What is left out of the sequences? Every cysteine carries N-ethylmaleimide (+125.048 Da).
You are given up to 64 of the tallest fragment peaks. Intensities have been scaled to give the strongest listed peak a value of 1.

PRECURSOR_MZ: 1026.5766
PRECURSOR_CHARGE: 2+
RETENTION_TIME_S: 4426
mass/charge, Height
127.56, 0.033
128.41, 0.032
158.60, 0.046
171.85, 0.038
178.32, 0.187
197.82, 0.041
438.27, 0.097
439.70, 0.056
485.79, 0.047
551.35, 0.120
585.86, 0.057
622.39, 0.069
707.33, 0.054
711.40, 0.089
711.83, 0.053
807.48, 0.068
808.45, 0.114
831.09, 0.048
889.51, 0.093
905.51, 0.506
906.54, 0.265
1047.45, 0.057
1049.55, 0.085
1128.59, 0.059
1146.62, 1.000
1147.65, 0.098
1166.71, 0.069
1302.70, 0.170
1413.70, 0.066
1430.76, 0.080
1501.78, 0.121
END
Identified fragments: 711.40 y6, 808.45 y7, 905.51 y8, 1049.55 y10, 1146.62 y11, 1302.70 y13, 1430.76 y14, 1501.78 y15, 438.27 b4, 551.35 b5, 622.39 b6, 807.48 b8, 906.54 b9, 1147.65 b12, 1128.59 y11-18, 889.51 b9-17
Best candidate: PLLNLAQGVPGSPPPPELQK
Estimated confidence: confident
Other contenders: nothing close
Share of listed intensity explained: 77%
Cleavages seen: 10 of 19
From protein: Pyridoxal phosphate-dependent transferase (FGENESH: predicted gene_5.154, A0A0K3CCW2)
Precursor neutral mass: 2051.139 Da
Residues whose order the peaks leave open: P1-N4, G11-S12, P15-K20

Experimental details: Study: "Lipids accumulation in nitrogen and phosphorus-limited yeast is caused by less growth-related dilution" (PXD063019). The study covers Yarrowia lipolytica and Rhodotorula toruloides. Sample conditions: strain: IFO0880; material: cells; method: label-free data-dependent acquisition, Orbitrap Fusion Lumos. Digestion protease: trypsin. Fragmentation used: HCD.